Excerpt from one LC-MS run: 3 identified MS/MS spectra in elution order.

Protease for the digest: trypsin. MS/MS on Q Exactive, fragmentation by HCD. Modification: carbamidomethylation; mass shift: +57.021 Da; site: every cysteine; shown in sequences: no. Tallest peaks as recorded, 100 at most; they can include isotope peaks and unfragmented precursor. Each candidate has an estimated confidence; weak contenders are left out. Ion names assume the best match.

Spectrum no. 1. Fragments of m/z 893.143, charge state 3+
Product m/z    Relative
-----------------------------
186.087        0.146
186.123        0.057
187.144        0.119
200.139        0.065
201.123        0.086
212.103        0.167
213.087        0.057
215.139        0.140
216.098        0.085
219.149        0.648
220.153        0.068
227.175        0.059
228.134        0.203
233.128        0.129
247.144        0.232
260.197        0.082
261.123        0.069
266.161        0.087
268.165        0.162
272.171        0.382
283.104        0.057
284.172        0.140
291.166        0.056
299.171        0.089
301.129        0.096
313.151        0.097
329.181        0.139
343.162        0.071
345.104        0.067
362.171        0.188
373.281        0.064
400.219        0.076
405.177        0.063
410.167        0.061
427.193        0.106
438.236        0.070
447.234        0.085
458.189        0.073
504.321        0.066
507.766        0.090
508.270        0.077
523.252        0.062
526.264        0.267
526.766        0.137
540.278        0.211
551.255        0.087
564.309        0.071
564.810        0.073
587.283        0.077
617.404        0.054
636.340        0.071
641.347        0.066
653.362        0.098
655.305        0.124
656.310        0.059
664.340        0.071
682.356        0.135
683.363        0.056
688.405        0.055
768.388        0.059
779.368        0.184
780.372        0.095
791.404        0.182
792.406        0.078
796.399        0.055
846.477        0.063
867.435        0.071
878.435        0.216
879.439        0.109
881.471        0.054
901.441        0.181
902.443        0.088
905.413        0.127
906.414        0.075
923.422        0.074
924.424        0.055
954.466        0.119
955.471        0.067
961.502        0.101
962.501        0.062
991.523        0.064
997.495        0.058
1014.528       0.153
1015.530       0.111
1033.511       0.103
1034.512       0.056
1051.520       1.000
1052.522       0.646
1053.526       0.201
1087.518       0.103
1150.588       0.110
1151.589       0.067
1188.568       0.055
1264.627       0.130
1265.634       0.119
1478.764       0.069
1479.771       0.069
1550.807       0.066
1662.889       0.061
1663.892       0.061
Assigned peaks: 219.15 = a2 | 220.15 = a2 13C | 247.14 = b2 | 266.16 = y2-H2O | 284.17 = y2 | 313.15 = int. PNT | 329.18 = int. TNI | 362.17 = b3 | 400.22 = int. ATLN | 405.18 = int. PYGS | 427.19 = int. PNTN | 447.23 = y3 | 526.26 = y9^2 | 526.77 = y9^2 13C | 540.28 = int. PNTNI | 653.36 = int. PNTNII | 791.40 = y7 | 792.41 = y7 13C | 901.44 = b8 | 902.44 = b8 13C | 954.47 = y8 | 955.47 = y8 13C | 997.50 = b9-NH3 | 1014.53 = b9 | 1015.53 = b9 13C | 1033.51 = y9-H2O | 1034.51 = y9-H2O 13C | 1051.52 = y9 | 1052.52 = y9 13C | 1053.53 = y9 13C2 | 1150.59 = y10 | 1151.59 = y10 13C | 1264.63 = y11 | 1265.63 = y11 13C | 1478.76 = y13 | 1479.77 = y13 13C | 1662.89 = y15 | 1663.89 = y15 13C
Peptide candidates:
1. FVDPNTNIILATLNVPYGSSLYHK with an M+1 precursor 99%
Calculated mass: 2675.3959 Da
Explained intensity: 53%
Bond coverage: 12 of 23
Neutral mass: 2676.407 Da (M+1 peak)

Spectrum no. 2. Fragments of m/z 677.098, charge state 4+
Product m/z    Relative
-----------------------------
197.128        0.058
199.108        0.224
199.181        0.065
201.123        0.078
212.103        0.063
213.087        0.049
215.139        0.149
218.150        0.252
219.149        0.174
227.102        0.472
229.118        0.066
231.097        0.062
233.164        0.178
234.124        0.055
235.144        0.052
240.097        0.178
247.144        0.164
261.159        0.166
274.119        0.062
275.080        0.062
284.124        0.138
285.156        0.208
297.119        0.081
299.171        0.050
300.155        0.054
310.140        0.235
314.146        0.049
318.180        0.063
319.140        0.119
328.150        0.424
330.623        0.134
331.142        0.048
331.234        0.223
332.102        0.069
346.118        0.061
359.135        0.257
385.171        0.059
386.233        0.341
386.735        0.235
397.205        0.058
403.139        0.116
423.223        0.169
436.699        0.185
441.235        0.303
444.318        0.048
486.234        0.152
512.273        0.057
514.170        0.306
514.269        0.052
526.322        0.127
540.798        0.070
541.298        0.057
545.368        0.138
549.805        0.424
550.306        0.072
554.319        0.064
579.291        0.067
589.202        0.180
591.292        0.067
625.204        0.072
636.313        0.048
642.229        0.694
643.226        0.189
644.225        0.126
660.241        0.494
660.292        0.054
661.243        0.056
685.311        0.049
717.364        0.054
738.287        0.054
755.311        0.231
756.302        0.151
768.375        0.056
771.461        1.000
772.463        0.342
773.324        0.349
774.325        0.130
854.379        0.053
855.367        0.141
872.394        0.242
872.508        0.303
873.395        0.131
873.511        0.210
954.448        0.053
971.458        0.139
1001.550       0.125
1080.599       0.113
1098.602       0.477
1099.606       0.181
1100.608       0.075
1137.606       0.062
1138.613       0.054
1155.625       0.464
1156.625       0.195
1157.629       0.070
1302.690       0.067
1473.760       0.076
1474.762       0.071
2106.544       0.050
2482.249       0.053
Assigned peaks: 197.13 = int. TL-H2O | 199.11 = int. TP | 201.12 = y2-NH3 | 213.09 = int. ET-H2O | 215.14 = int. TL | 218.15 = y2 | 219.15 = int. VF-CO | 227.10 = int. PE | 231.10 = int. ET | 233.16 = int. FL-CO | 240.10 = b2-H2O | 247.14 = int. VF | 261.16 = int. FL | 275.08 = int. CN | 284.12 = int. GPE | 285.16 = int. LGN | 297.12 = b3-H2O | 299.17 = int. NAL | 310.14 = int. PET-H2O | 318.18 = int. FLG | 319.14 = int. GNF | 328.15 = int. PET | 331.23 = y3 | 332.10 = int. GCN | 346.12 = int. QGC | 385.17 = int. GPET | 386.23 = y7^2 | 386.74 = y7^2 13C | 403.14 = int. GCNA | 441.24 = int. PETL | 444.32 = y4 | 540.80 = y10-H2O^2 | 541.30 = y10-H2O^2 13C | 545.37 = y5 | 549.81 = y10^2 | 550.31 = y10^2 13C | 554.32 = int. PETLI | 589.20 = b5 | 642.23 = b6-H2O | 660.24 = b6 | 661.24 = b6 13C | 755.31 = b7-H2O | 756.30 = b7-NH3 | 771.46 = y7 | 772.46 = y7 13C | 773.32 = b7 | 774.33 = b7 13C | 854.38 = b8-H2O | 855.37 = b8-NH3 | 872.39 = b8 | 872.51 = y8 | 873.40 = b8 13C | 873.51 = y8 13C | 971.46 = b9 | 1001.55 = y9 | 1080.60 = y10-H2O | 1098.60 = y10 | 1099.61 = y10 13C | 1100.61 = y10 13C2 | 1137.61 = y11-H2O | 1138.61 = y11-H2O 13C | 1155.63 = y11 | 1156.63 = y11 13C | 1157.63 = y11 13C2 | 1302.69 = y12 | 1473.76 = y14 | 1474.76 = y14 13C
Peptide candidates:
1. EQGCNALVVFLGNFGPETPETLIAK with an M+1 precursor 98%
Calculated mass: 2703.3578 Da
Explained intensity: 81%
Bond coverage: 16 of 24
Neutral mass: 2704.363 Da (M+1 peak)

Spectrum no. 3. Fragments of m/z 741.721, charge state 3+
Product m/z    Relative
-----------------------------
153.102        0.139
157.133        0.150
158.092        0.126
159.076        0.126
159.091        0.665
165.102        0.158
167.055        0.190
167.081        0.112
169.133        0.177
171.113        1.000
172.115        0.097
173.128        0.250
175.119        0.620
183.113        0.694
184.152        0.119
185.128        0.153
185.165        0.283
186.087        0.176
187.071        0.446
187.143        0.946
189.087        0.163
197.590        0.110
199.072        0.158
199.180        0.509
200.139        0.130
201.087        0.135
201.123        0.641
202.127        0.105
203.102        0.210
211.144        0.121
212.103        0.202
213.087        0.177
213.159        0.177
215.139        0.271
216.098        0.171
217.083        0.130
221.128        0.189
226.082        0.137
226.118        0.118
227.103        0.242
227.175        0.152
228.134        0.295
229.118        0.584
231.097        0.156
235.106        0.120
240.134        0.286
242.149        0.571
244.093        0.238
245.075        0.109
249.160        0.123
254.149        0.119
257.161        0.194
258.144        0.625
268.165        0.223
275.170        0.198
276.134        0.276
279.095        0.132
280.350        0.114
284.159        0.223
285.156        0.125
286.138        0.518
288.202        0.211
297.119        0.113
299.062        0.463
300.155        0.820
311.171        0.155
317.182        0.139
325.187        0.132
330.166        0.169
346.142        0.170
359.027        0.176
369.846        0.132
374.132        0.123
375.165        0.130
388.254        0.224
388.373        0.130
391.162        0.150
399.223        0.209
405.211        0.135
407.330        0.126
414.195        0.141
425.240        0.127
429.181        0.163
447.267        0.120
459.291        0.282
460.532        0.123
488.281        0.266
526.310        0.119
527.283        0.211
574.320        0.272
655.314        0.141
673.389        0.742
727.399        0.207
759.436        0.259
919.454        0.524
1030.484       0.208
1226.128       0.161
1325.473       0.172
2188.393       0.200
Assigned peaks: 153.10 = b2-H2O | 171.11 = b2 | 172.12 = b2 13C | 228.13 = int. VAG | 257.16 = y2-H2O | 258.14 = y2-NH3 | 275.17 = y2 | 286.14 = int. GEV | 300.16 = b3 | 346.14 = int. DMV | 388.25 = y3 | 391.16 = int. FQD | 399.22 = b4 | 459.29 = y4 | 527.28 = b6 | 574.32 = y5 | 673.39 = y6 | 727.40 = b8 | 919.45 = y8 | 1030.48 = y9-NH3
Peptide candidates:
1. LGEVAGVTVTTFQDMVDALQK with an M+1 precursor 99%
Calculated mass: 2221.1300 Da
Explained intensity: 29%
Bond coverage: 11 of 20
Neutral mass: 2222.141 Da (M+1 peak)